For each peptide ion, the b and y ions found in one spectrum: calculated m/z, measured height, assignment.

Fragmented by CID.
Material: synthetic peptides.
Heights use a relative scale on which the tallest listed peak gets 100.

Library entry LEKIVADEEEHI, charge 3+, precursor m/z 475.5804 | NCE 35
243.1339	17	b2
264.1266	1	y4++
269.1608	6	y2
292.1943	3	b5++
327.7129	7	b6++
328.6479	2	y5++
371.2289	4	b3
385.2263	27	b7++
386.1614	18	y6++
398.2034	16	y3
421.6800	9	y7++
449.7477	9	b8++
484.3130	4	b4
514.2689	5	b9++
527.2460	40	y4
583.3813	26	b5
591.8037	70	y10++
647.3197	26	b11++
654.4185	16	b6
656.2886	100	y5
769.4454	7	b7
771.3156	25	y6
842.3527	10	y7
898.4880	2	b8
941.4211	2	y8
1054.5051	2	y9

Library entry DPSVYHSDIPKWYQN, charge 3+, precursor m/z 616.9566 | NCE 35
213.0870	6	b2
261.1194	3	y2
300.1190	4	b3
350.1585	1	b6++
369.6821	1	y5++
393.6745	2	b7++
399.1874	3	b4
418.2085	27	y6++
424.1827	5	y3
451.1880	11	b8++
474.7505	9	y7++
507.7300	44	b9++
556.2563	11	b10++
562.2507	11	b5
575.7800	7	y9++
610.2620	11	y4
644.3094	3	y10++
699.3097	5	b6
713.3435	6	b12++
725.8411	29	y11++
738.3569	5	y5
775.3754	8	y12++
786.3417	3	b7
794.8752	12	b13++
818.8914	31	y13++
835.4097	30	y6
858.9045	100	b14++
867.4177	31	y14++
901.3687	11	b8
948.4938	2	y7
1014.4527	38	b9
1111.5055	1	b10

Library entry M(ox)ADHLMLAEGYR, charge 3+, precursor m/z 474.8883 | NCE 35
169.5948	1	y2++
175.1190	9	y1
219.0798	2	b2
262.6268	3	y4++
292.6285	4	b5++
298.1454	34	y5++
334.1067	1	b3
338.1823	9	y2
354.6874	24	y6++
358.1487	25	b6++
395.2037	86	y3
414.6908	59	b7++
420.2076	8	y7++
450.2093	84	b8++
514.7306	45	b9++
524.2463	100	y4
543.2413	9	b10++
545.2791	3	y9++
584.2497	12	b5
595.2834	73	y5
602.7926	11	y10++
624.7730	1	b11++
638.3112	10	y11++
708.3675	24	y6
715.2902	49	b6
828.3743	36	b7
839.4080	3	y7
899.4114	16	b8